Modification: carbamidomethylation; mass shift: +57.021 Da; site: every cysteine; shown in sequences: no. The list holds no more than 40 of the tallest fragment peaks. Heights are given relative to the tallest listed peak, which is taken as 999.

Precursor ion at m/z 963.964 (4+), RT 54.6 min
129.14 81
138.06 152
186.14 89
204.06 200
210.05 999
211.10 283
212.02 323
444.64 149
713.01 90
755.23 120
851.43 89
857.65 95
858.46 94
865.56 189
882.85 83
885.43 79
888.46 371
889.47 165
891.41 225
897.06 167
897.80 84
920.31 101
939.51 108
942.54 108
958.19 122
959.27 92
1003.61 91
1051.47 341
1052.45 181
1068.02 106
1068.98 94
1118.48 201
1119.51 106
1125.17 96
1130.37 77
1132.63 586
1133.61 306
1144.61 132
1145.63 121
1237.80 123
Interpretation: RYGHGVSEEDKGFGPIFEEQPINTIYPEESLEGK isolated at M+1 [fair, 65%]; alternatively RYGHGVSEEDKGFGPIFEEQ[+0.9840]PINTIYPEESLEGK [speculative, 20%]
Deamidation and a 13C precursor both add about 1 Da.
Protein: Contactin-1 (CNTN1, Q12860)
Location: 27-60
Neutral mass: 3851.827 Da (M+1 peak)
Peak identities (first sequence): a1 or y1-H2O at 129.14, y2-H2O at 186.14, y2 at 204.06, y8^2 at 444.64, b20^3 at 755.23, b16^2 at 865.56, y8 at 888.46, y8+i at 889.47, b24^3 at 897.06, b18^2 at 1003.61, y9 at 1051.47, y9+i at 1052.45, b19^2 at 1068.02, y19^2 at 1118.48, b10 at 1130.37

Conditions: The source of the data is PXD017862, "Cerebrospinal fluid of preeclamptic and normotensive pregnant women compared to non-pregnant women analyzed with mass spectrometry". Taxon: Homo sapiens. Recorded for this sample: material: cerebrospinal fluid. The enzyme used for digestion was trypsin. Instrument: Orbitrap Fusion Lumos; fragmentation: HCD. Fragment tolerance: 0.5 m/z.